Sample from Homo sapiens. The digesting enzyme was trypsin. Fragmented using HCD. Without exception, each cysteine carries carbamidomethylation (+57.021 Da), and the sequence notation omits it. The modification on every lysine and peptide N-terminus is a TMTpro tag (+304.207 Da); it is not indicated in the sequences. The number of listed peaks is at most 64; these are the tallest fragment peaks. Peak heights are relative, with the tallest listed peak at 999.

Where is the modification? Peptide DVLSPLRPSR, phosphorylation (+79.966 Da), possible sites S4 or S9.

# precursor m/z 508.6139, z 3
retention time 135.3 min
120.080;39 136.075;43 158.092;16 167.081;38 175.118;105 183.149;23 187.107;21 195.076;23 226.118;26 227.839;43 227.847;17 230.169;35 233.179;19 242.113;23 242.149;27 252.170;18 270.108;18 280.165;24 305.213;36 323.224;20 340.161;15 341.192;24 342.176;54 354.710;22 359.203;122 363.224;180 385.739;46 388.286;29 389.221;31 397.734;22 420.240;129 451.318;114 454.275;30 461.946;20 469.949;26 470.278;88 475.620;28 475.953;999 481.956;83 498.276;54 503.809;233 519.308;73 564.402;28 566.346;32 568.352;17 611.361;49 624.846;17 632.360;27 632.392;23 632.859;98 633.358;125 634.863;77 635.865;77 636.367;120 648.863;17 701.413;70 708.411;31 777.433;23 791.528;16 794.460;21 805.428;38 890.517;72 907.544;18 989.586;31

Assigned site S4: DVLS[Phospho]PLRPSR. The modification must be on S4, not on S9, to fit y3 at 359.203 and y6++ at 363.224.

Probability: 99%
Assigned peaks: {"y1-NH3": 158.092, "y1": 175.118, "tag ion": 305.213, "y3-H2O": 341.192, "y3-NH3": 342.176, "y6-NH3++": 354.710, "y3": 359.203, "y6++": 363.224, "y7-H3PO4++": 397.734, "b1": 420.240, "y8-H3PO4++": 454.275, "precursor-H3PO4+++": 475.953, "y4-NH3": 498.276, "y9-H3PO4++": 503.809, "b2": 519.308, "y5-NH3": 611.361, "b3": 632.392, "b4-H3PO4": 701.413, "y6-NH3": 708.411, "y7-H3PO4": 794.460, "y8-H3PO4": 907.544}